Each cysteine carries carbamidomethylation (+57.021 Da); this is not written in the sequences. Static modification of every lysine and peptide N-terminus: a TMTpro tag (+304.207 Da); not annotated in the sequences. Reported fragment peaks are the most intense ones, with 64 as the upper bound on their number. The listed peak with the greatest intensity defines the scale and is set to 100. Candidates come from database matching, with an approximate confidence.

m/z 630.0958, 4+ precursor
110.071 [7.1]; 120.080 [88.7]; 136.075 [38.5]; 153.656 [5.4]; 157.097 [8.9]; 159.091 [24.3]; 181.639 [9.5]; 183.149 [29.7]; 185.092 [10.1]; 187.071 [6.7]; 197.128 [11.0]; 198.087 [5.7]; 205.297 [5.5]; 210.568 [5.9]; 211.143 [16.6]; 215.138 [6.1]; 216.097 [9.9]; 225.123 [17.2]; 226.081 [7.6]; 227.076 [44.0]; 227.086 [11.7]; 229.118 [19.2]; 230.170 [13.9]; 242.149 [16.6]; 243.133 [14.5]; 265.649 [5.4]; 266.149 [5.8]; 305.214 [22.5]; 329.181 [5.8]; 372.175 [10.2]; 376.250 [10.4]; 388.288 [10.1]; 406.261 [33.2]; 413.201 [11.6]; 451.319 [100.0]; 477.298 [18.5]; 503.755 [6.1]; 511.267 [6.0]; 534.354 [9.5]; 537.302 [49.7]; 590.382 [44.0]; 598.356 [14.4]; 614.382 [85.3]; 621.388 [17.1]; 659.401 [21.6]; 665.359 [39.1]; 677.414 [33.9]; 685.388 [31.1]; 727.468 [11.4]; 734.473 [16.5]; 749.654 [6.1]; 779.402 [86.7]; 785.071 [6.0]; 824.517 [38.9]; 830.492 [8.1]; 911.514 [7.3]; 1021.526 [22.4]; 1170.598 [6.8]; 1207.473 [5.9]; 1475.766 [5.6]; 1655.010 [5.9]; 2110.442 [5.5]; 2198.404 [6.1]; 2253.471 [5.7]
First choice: TMQNLEIELQSQLSM(ox)K (99%)
Molecular formula: C95[13C]14H187N23[15N]4O35S2
Bond coverage: 8 of 15
Order not shown by the fragments: L5-E6, I7-L13
Annotation: 451.319 -> y1, 779.402 -> b4, 537.302 -> b2, 665.359 -> b3, 406.261 -> b1, 685.388 -> y3, 305.214 -> whole tag, 1021.526 -> b6, 621.388 -> y3-64, 734.473 -> y4-64, 598.356 -> y2, 372.175 -> internal EIE, 534.354 -> y2-64, 329.181 -> internal LQS

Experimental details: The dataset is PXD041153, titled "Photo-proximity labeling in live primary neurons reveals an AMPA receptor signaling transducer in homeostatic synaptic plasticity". The biological source of the sample is Rattus norvegicus. Photo-proximity labeling with antibody-conjugated flavin photocatalysts was used in live primary rat neurons to biotinylate and recover proteins near the GluA1 subunit of AMPA receptors. Enriched proteins were quantified by TMT multiplexed proteomics to find interactors, leading to a calcium sensor involved in homeostatic plasticity. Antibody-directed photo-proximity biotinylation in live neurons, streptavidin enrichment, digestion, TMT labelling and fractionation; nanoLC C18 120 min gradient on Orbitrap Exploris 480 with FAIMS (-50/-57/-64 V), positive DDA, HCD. Sample conditions: material: primary neurons. Enzyme: trypsin. The experiment used Orbitrap Exploris 480 as its mass spectrometer. Where isotope peaks gave a fragment's charge, it was converted to its singly charged m/z.